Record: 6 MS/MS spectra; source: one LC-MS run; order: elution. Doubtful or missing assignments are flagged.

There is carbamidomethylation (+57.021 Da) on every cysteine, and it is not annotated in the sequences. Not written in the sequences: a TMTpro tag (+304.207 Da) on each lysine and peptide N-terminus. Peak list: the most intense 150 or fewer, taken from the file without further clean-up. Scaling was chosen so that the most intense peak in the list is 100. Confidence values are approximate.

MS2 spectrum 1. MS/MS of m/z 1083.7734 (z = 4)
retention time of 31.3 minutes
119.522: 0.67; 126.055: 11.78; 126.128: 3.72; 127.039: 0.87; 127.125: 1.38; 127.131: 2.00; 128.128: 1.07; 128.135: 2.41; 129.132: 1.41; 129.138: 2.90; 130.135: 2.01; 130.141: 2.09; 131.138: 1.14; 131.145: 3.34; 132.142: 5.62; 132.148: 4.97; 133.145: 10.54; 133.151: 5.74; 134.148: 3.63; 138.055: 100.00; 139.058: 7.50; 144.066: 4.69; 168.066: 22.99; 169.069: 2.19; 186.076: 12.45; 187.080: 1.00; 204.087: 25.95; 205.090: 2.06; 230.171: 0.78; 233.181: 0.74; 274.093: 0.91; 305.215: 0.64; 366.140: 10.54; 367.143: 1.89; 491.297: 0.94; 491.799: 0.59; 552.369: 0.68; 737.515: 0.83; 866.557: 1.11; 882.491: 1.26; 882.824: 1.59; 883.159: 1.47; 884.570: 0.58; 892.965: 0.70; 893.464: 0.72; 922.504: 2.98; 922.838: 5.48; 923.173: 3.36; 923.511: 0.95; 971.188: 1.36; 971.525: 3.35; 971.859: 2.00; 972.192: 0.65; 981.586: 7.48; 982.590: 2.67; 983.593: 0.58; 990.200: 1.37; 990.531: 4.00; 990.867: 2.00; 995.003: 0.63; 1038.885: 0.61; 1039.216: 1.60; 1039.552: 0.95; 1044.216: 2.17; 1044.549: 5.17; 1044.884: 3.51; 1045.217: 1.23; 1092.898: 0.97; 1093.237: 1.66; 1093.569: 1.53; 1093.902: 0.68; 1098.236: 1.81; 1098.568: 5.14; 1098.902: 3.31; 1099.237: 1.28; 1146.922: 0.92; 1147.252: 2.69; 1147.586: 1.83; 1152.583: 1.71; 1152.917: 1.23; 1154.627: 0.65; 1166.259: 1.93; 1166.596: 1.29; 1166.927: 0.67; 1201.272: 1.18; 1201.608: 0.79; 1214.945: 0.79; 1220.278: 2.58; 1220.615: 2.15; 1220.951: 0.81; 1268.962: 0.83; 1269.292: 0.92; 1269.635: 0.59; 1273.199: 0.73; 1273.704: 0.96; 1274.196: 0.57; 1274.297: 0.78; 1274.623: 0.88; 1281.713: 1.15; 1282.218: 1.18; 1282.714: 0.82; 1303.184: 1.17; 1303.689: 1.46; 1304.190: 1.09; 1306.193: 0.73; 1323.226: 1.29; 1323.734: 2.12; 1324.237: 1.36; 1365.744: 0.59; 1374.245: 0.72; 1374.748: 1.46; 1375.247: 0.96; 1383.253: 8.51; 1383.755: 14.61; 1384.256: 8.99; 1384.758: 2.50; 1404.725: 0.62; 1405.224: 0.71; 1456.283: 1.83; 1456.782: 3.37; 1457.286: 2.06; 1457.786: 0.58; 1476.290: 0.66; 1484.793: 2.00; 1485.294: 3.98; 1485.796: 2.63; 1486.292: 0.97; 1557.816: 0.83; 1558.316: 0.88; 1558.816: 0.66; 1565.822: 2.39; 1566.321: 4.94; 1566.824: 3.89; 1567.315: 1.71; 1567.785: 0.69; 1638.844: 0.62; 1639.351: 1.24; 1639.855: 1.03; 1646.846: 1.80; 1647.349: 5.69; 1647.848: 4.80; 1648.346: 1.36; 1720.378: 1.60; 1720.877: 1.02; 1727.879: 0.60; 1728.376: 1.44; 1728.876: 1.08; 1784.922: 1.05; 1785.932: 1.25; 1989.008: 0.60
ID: no reliable match
Measured neutral mass: 4331.064 Da

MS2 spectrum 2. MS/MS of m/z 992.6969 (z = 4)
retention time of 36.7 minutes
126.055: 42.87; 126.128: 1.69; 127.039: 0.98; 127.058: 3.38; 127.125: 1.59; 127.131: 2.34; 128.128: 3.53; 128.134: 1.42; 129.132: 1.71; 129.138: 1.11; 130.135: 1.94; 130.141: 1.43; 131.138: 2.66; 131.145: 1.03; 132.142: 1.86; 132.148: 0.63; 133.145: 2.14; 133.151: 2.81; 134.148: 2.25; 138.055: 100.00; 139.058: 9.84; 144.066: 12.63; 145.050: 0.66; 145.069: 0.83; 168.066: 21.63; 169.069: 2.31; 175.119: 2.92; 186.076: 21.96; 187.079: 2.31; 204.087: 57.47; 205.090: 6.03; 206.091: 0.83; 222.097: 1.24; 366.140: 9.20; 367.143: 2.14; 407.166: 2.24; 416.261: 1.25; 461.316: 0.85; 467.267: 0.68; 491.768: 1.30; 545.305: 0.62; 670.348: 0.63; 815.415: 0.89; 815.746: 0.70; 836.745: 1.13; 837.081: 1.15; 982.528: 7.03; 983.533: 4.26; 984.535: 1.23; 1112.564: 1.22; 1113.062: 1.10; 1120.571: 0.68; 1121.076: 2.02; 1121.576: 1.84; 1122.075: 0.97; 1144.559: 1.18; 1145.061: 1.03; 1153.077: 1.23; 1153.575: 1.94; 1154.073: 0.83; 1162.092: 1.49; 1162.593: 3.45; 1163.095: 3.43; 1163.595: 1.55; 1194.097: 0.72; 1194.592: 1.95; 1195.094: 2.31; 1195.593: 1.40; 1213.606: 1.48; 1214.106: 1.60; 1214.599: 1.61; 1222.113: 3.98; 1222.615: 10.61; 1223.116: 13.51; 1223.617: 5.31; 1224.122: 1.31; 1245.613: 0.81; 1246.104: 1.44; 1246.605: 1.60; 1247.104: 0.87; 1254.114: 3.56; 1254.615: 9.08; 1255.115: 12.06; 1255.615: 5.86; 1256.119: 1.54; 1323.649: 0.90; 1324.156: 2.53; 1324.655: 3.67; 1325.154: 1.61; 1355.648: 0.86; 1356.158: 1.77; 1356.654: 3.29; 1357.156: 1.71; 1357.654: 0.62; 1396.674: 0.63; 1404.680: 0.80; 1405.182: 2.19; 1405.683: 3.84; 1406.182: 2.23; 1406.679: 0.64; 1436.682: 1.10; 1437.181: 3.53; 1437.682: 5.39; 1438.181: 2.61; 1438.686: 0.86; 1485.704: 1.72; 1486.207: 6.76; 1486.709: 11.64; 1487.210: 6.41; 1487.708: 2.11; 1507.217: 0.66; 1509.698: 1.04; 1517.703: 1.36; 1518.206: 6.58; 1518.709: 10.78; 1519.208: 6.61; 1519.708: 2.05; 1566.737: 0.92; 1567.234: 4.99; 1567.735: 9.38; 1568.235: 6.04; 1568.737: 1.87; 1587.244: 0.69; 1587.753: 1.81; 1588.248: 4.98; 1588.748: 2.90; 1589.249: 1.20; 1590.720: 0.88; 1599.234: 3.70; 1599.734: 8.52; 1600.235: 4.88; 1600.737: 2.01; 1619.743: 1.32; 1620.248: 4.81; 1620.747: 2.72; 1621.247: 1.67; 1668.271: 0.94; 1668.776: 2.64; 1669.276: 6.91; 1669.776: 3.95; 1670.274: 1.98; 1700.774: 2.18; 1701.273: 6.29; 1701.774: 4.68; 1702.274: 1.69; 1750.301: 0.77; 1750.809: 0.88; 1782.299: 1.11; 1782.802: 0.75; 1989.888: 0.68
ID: RGTFTDCALAN[Glycan:HexNAc5Hex4]M[Oxidation]TEQIR
Estimated confidence: 0.90
Backbone bonds with an ion: 5 of 16
Measured neutral mass: 3966.758 Da
Identified fragments: 126.128 is reporter | 127.125 is reporter | 127.131 is reporter | 128.128 is reporter | 128.134 is reporter | 129.132 is reporter | 129.138 is reporter | 130.135 is reporter | 130.141 is reporter | 131.138 is reporter | 131.145 is reporter | 132.142 is reporter | 132.148 is reporter | 133.145 is reporter | 133.151 is reporter | 134.148 is reporter | 138.055 is ox HexNAc fragment | 139.058 is ox HexNAc fragment 13C | 144.066 is ox HexNAc fragment | 145.069 is ox HexNAc fragment 13C | 168.066 is ox HexNAc-2H2O | 169.069 is ox HexNAc-2H2O 13C | 175.119 is y1 | 186.076 is ox HexNAc-H2O | 187.079 is ox HexNAc-H2O 13C | 204.087 is ox HexNAc | 205.090 is ox HexNAc 13C | 206.091 is ox HexNAc 13C2 | 366.140 is ox HexHexNAc | 367.143 is ox HexHexNAc 13C | 416.261 is y3 | 491.768 is b6^2 | 982.528 is b6 | 983.533 is b6 13C | 984.535 is b6 13C2 | 1162.593 is y10 | 1163.595 is y10 13C | 1213.606 is b8 | 1214.599 is b8 13C | 1254.114 is Y1^2 | 1254.615 is Y1^2 13C | 1255.115 is Y1^2 13C2 | 1255.615 is Y1^2 13C3 | 1436.682 is Y3^2 | 1437.181 is Y3^2 13C | 1437.682 is Y3^2 13C2 | 1438.181 is Y3^2 13C3 | 1517.703 is Y4^2

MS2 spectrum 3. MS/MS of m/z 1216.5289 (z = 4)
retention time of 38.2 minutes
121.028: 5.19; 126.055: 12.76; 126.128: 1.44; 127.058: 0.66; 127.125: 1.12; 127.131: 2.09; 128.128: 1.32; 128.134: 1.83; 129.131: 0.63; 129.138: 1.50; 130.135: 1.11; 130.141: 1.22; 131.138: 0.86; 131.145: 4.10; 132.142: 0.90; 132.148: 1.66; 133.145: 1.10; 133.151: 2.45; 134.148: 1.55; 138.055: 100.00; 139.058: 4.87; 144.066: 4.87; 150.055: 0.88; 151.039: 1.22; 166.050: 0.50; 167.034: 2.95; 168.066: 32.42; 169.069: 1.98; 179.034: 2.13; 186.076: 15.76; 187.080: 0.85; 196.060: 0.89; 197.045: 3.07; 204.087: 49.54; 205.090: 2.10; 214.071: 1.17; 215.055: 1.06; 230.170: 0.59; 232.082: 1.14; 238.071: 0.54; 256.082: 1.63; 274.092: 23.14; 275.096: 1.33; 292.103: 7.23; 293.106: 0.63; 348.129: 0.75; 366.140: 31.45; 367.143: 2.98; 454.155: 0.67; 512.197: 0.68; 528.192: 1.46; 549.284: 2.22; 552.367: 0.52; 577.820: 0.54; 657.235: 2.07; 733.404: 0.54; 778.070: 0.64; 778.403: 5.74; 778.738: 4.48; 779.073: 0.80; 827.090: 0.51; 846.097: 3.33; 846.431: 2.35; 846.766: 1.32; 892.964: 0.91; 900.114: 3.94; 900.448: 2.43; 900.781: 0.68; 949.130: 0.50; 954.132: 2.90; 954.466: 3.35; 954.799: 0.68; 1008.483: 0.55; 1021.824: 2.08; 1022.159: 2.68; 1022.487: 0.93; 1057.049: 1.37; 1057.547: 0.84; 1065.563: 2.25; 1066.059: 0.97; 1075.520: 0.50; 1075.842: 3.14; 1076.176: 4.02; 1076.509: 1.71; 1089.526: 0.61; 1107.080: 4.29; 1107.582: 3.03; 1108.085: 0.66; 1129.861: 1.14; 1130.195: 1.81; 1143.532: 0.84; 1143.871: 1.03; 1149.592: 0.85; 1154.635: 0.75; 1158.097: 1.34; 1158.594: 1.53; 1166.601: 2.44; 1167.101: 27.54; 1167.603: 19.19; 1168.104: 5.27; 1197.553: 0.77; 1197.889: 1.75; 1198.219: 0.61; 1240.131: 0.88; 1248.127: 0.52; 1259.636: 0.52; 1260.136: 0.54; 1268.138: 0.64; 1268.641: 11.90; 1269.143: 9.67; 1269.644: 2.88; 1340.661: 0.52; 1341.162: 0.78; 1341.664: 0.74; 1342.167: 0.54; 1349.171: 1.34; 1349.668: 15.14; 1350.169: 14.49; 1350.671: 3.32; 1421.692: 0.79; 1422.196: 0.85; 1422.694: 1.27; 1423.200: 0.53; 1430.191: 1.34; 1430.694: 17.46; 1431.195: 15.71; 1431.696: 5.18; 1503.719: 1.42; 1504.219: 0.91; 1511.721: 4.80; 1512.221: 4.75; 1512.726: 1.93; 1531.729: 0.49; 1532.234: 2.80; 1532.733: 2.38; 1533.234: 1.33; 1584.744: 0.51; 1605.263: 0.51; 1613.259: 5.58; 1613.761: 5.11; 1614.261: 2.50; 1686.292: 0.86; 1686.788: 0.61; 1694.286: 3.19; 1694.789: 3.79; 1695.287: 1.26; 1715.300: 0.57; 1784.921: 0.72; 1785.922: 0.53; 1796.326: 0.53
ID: unassigned
Measured neutral mass: 4862.086 Da

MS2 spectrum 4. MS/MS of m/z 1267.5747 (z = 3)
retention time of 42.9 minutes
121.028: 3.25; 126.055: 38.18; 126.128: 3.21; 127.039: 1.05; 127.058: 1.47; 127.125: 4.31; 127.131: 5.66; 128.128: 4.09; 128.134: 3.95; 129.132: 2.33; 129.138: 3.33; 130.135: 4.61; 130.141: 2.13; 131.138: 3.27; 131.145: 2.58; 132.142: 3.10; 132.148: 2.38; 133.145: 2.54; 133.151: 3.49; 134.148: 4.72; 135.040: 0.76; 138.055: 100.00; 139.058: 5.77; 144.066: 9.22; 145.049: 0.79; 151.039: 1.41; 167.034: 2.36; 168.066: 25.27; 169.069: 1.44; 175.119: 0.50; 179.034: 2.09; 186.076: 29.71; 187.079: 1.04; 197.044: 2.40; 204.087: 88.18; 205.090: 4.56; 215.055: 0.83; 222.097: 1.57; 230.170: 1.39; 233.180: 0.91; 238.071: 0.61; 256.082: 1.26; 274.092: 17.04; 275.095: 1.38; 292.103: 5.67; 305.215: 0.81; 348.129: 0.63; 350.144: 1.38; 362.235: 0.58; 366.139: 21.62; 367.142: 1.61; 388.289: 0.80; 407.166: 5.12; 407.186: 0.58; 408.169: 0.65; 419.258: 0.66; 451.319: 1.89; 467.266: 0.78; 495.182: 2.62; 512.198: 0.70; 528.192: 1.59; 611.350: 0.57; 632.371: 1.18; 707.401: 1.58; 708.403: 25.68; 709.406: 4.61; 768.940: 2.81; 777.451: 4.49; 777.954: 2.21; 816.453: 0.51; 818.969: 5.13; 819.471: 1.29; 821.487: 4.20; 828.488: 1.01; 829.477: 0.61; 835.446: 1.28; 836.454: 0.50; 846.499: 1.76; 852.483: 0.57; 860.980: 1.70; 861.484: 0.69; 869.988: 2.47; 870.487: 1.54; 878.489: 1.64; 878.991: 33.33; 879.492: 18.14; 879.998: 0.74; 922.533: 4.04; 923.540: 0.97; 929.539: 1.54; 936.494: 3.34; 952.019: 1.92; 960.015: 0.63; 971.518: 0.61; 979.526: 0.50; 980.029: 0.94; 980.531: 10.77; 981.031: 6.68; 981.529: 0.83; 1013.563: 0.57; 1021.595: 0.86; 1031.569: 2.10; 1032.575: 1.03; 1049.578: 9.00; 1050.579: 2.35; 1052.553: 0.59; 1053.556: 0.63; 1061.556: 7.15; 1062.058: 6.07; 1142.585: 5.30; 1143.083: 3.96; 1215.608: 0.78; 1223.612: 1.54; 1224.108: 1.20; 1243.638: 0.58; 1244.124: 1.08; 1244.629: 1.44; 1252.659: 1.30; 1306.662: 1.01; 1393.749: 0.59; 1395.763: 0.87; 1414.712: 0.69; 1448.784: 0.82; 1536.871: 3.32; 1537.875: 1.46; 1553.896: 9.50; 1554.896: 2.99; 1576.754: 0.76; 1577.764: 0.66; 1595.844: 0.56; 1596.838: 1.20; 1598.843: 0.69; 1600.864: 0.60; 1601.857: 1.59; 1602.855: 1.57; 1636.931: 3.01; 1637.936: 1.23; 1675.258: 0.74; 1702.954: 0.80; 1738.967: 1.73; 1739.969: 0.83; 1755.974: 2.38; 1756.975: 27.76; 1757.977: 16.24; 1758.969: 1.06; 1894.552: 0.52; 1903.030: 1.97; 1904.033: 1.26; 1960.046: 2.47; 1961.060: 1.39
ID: GGNVTLPCK, glycosylated (about 2247 Da of glycan, composition uncertain)
Estimated confidence: 0.90
Measured neutral mass: 3799.702 Da
Identified fragments: 126.128 is reporter | 127.125 is reporter | 127.131 is reporter | 128.128 is reporter | 128.134 is reporter | 129.132 is reporter | 129.138 is reporter | 130.135 is reporter | 130.141 is reporter | 131.138 is reporter | 131.145 is reporter | 132.142 is reporter | 132.148 is reporter | 133.145 is reporter | 133.151 is reporter | 134.148 is reporter | 138.055 is ox HexNAc fragment | 139.058 is ox HexNAc fragment 13C | 144.066 is ox HexNAc fragment | 168.066 is ox HexNAc-2H2O | 169.069 is ox HexNAc-2H2O 13C | 186.076 is ox HexNAc-H2O | 187.079 is ox HexNAc-H2O 13C | 204.087 is ox HexNAc | 205.090 is ox HexNAc 13C | 274.092 is ox NeuAc-H2O | 275.095 is ox NeuAc-H2O 13C | 292.103 is ox NeuAc | 305.215 is tag ion | 366.139 is ox HexHexNAc | 367.142 is ox HexHexNAc 13C | 451.319 is y1 | 528.192 is ox Hex2HexNAc | 632.371 is b4 | 708.403 is y3 | 709.406 is y3 13C | 777.451 is Y0^2 | 777.954 is Y0^2 13C | 821.487 is y4 | 828.488 is b6-H2O | 846.499 is b6 | 878.991 is Y1^2 | 879.492 is Y1^2 13C | 879.998 is Y1^2 13C2 | 922.533 is y5 | 923.540 is y5 13C | 952.019 is Y1+Fuc^2 | 980.531 is Y2^2 | 981.031 is Y2^2 13C | 981.529 is Y2^2 13C2 | 1061.556 is Y3^2 | 1062.058 is Y3^2 13C | 1142.585 is Y4^2 | 1143.083 is Y4^2 13C | 1223.612 is Y5^2 | 1224.108 is Y5^2 13C | 1553.896 is Y0 | 1554.896 is Y0 13C | 1756.975 is Y1 | 1757.977 is Y1 13C | 1758.969 is Y1 13C2 | 1903.030 is Y1+Fuc | 1904.033 is Y1+Fuc 13C | 1960.046 is Y2 | 1961.060 is Y2 13C

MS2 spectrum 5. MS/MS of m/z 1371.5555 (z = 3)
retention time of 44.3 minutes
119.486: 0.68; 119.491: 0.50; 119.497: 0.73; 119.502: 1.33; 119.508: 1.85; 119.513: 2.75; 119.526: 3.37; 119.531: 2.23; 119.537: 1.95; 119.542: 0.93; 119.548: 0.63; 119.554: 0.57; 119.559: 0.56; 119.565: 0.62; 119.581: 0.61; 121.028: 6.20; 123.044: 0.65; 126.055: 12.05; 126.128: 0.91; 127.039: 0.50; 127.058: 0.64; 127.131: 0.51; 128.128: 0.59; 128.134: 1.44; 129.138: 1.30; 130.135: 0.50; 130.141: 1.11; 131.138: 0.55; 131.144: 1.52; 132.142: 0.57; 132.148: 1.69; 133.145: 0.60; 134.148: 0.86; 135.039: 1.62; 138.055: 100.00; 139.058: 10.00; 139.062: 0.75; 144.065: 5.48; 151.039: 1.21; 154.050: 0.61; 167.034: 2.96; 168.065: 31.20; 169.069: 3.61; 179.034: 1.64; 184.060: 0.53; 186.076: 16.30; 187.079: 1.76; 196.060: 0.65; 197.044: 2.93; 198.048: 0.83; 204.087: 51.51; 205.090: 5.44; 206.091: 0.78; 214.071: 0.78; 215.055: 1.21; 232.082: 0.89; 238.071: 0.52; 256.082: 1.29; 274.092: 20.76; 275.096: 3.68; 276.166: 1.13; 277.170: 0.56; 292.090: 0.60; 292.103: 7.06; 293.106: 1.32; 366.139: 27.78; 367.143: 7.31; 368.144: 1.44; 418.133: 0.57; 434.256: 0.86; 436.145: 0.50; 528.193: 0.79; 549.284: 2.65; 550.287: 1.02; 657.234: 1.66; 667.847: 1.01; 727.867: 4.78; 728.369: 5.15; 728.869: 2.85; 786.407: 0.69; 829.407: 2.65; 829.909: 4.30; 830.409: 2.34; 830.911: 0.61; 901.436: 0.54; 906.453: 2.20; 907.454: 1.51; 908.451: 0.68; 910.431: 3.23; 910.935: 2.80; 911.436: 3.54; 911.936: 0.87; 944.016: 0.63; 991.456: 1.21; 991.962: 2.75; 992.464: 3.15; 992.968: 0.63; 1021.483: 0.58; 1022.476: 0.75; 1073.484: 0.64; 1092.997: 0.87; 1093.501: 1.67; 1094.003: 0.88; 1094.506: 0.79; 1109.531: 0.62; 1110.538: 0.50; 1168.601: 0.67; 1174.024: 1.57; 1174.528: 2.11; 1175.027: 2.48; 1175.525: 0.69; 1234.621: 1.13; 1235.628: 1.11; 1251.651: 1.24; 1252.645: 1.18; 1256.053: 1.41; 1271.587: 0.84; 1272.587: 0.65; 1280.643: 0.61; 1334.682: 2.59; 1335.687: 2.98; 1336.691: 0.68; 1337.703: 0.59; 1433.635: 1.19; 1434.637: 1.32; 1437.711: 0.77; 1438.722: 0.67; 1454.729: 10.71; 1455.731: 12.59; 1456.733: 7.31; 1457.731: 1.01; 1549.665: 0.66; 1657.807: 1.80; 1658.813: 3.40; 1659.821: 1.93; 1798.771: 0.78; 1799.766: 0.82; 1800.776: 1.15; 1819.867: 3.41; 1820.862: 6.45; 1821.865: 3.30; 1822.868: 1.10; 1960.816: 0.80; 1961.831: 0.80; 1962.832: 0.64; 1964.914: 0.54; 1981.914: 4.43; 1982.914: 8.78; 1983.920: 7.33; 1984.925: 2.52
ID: EDALN[Glycan:HexNAc5Hex6NeuAc3]ETR
Estimated confidence: 0.90
Backbone bonds with an ion: 2 of 7
Measured neutral mass: 4111.645 Da
Identified fragments: 126.128 is reporter | 127.131 is reporter | 128.128 is reporter | 128.134 is reporter | 129.138 is reporter | 130.135 is reporter | 130.141 is reporter | 131.138 is reporter | 131.144 is reporter | 132.142 is reporter | 132.148 is reporter | 133.145 is reporter | 134.148 is reporter | 138.055 is ox HexNAc fragment | 139.058 is ox HexNAc fragment 13C | 144.065 is ox HexNAc fragment | 168.065 is ox HexNAc-2H2O | 169.069 is ox HexNAc-2H2O 13C | 186.076 is ox HexNAc-H2O | 187.079 is ox HexNAc-H2O 13C | 204.087 is ox HexNAc | 205.090 is ox HexNAc 13C | 206.091 is ox HexNAc 13C2 | 274.092 is ox NeuAc-H2O | 275.096 is ox NeuAc-H2O 13C | 276.166 is y2 | 292.103 is ox NeuAc | 293.106 is ox NeuAc 13C | 366.139 is ox HexHexNAc | 367.143 is ox HexHexNAc 13C | 368.144 is ox HexHexNAc 13C2 | 549.284 is b2 | 550.287 is b2 13C | 657.234 is ox HexHexNAcNeuAc | 727.867 is Y1^2 | 728.369 is Y1^2 13C | 728.869 is Y1^2 13C2 | 829.407 is Y2^2 | 829.909 is Y2^2 13C | 830.409 is Y2^2 13C2 | 830.911 is Y2^2 13C3 | 910.431 is Y3^2 | 910.935 is Y3^2 13C | 911.436 is Y3^2 13C2 | 911.936 is Y3^2 13C3 | 991.456 is Y4^2 | 991.962 is Y4^2 13C | 992.464 is Y4^2 13C2 | 992.968 is Y4^2 13C3 | 1251.651 is Y0 | 1252.645 is Y0 13C | 1454.729 is Y1 | 1455.731 is Y1 13C | 1456.733 is Y1 13C2 | 1457.731 is Y1 13C3 | 1657.807 is Y2 | 1658.813 is Y2 13C | 1659.821 is Y2 13C2 | 1819.867 is Y3 | 1820.862 is Y3 13C | 1821.865 is Y3 13C2 | 1822.868 is Y3 13C3 | 1981.914 is Y4 | 1982.914 is Y4 13C | 1983.920 is Y4 13C2 | 1984.925 is Y4 13C3

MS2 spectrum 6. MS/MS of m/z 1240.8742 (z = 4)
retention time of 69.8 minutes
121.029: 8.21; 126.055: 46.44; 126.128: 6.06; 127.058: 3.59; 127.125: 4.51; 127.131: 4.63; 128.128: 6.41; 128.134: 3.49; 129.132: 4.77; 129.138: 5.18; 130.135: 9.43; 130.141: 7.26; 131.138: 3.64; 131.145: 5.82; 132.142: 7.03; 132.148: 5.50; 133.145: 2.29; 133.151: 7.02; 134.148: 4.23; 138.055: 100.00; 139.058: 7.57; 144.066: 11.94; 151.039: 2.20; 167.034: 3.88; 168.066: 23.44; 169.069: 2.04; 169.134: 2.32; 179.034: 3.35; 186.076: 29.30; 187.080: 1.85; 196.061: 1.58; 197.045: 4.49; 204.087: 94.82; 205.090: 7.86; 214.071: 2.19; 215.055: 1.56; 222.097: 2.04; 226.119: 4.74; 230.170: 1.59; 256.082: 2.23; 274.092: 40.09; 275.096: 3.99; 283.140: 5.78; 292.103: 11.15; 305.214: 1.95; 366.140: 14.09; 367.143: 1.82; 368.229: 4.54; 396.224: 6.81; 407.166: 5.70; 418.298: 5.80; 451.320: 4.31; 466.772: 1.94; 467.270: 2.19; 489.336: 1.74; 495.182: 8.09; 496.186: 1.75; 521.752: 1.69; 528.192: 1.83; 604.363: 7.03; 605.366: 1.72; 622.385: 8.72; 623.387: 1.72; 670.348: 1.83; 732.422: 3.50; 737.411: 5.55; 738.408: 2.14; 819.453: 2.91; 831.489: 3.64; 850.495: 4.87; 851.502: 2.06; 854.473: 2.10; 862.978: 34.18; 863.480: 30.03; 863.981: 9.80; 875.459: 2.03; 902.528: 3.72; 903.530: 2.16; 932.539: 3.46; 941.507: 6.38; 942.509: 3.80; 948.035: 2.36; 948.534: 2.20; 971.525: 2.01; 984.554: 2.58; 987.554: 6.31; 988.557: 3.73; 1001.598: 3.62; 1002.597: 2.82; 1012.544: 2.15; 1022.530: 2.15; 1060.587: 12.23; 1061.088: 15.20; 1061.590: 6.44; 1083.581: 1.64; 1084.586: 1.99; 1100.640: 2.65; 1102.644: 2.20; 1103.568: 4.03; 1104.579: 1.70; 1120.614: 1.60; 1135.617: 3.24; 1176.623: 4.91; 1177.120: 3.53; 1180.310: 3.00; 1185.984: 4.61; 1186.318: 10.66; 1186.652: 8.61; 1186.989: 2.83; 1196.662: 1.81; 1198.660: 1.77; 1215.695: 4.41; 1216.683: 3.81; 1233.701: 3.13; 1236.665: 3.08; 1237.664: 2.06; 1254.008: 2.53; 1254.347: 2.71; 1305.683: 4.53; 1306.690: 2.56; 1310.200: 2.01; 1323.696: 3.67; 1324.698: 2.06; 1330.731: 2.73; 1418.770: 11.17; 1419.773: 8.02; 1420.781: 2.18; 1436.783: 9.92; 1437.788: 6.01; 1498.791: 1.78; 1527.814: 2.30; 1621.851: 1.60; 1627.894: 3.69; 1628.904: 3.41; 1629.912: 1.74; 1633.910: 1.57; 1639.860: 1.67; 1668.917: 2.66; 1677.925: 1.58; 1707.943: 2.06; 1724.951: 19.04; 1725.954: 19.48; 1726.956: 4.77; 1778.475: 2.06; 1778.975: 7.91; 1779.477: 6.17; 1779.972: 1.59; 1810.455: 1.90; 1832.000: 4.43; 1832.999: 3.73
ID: not identified
Measured neutral mass: 4959.468 Da

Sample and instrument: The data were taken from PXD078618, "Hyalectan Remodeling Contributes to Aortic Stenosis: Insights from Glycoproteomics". The biological source of the sample is Homo sapiens. Experimental condition: material: aortic valve leaflet; extract: guanidine HCl extract, glycopeptide enriched (HILIC-Z); multiplexed groups: control valve, noncalcified and calcified regions of diseased valve, pooled reference. The proteins underwent trypsin digestion. Data were collected with HCD fragmentation on Orbitrap Ascend.